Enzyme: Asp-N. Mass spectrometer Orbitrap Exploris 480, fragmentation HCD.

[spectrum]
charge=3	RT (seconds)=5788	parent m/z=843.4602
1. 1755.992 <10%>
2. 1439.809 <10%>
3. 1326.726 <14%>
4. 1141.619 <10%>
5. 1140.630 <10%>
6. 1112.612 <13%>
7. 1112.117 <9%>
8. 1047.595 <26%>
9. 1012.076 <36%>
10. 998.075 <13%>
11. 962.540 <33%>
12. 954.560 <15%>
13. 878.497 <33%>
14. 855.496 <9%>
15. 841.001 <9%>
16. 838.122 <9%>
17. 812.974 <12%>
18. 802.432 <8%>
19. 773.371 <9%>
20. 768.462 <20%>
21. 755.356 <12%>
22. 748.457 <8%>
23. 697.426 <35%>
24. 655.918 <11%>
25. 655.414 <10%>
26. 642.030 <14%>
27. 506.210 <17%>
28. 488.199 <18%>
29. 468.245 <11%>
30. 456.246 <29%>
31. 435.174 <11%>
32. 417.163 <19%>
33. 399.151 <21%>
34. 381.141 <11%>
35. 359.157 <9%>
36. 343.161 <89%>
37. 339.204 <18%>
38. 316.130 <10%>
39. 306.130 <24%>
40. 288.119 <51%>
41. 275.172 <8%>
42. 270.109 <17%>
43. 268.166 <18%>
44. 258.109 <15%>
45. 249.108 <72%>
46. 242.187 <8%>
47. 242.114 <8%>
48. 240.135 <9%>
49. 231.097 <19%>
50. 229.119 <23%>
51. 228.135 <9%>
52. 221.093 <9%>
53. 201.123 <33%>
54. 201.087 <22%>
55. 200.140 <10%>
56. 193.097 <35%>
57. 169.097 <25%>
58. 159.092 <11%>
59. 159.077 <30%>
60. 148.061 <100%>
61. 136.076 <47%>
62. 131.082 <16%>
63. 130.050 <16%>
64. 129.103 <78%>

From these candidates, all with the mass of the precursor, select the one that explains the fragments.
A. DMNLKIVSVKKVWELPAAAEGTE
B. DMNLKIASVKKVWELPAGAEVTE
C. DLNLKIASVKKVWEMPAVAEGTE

C fits best.

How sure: 0.90
Assigned peaks: y1 148.061 | b3 343.161 | y2 249.108 | y3-H2O 288.119 | b18++ 1012.076 | b6 697.426 | b17++ 962.540 | a2 201.123 | b15++ 878.497 | internal AS 159.077 | b4 456.246 | b19++ 1047.595 | internal PA 169.097 | y3 306.130 | b2 229.119 | internal AE 201.087 | b7 768.462 | y4-H2O 417.163 | y2-H2O 231.097 | internal PAV 268.166 | y5-H2O 488.199 | internal PAVA 339.204 | y5 506.210 | y1-H2O 130.050 | internal AS-CO 131.082 | b9 954.560 | internal AEG 258.109 | b20++ iso1 1112.612 | y8-H2O 755.356 | b14++ 812.974 | internal PAVAE 468.245 | b12++ iso1 655.918 | y4 435.174 | immonium W 159.092 | b21++ 1140.630 | internal LN-CO 200.140 | internal WE 316.130 | b12++ 655.414 | b15 1755.992 | y21-H2O++ 1141.619 | b8 855.496 | internal AEGT 359.157 | y8 773.371 | internal LN 228.135 | b20++ 1112.117 | b13++ 748.457 | internal LK 242.187